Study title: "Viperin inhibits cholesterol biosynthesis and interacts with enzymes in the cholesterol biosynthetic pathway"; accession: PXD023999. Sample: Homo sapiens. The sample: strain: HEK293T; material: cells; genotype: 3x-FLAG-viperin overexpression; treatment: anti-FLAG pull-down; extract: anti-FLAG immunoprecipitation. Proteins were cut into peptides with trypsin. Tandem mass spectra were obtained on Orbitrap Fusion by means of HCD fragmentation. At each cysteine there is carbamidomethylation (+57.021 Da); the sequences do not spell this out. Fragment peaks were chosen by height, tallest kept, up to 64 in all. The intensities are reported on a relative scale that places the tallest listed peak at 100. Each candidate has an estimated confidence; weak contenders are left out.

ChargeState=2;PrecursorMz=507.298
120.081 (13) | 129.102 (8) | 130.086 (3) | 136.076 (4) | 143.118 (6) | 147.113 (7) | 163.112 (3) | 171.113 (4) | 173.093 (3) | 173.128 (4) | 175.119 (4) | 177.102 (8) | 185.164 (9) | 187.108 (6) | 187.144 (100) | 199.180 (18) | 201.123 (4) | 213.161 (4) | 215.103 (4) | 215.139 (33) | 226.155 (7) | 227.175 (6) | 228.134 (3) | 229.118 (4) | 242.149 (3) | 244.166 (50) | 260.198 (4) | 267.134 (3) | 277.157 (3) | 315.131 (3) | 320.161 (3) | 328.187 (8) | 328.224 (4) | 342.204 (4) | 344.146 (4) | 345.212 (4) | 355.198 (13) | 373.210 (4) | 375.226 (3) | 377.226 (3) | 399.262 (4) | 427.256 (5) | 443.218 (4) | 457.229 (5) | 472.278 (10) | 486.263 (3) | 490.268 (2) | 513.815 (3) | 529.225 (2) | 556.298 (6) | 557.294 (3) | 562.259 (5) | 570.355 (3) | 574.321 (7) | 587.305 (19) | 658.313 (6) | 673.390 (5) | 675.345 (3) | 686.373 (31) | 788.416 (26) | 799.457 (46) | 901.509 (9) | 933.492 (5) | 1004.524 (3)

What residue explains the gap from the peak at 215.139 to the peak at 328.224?
The separation is 113.085, consistent with leucine or isoleucine (L/I) at residue mass 113.084.

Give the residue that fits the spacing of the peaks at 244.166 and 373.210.
Peak-to-peak difference 129.044; matches glutamate (E), residue mass 129.043.

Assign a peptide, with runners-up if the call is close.
TLLVDVEPK, very strong

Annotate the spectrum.
187.144 -> a(2), 244.166 -> y(2), 799.457 -> y(7), 215.139 -> b(2), 686.373 -> y(6), 587.305 -> y(5), 199.180 -> internal LL-CO, 355.198 -> y(3)-H2O, 472.278 -> y(4), 185.164 -> internal LV-CO, 328.187 -> internal LVD, 129.102 -> y(1)-H2O, 147.113 -> y(1), 226.155 -> y(2)-H2O, 227.175 -> internal LL, 187.108 -> internal VD-CO, 427.256 -> internal LVDV, 215.103 -> internal VD, 213.161 -> internal LV, 201.123 -> internal VE-CO, 373.210 -> y(3), 344.146 -> internal DVE, 328.224 -> b(3), 229.118 -> internal VE, 130.086 -> y(1)-NH3

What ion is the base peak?
The peak at m/z 187.144 is a(2): the first 2 residues (TL), charge 1+, minus CO.

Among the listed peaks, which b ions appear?
b2 and b3.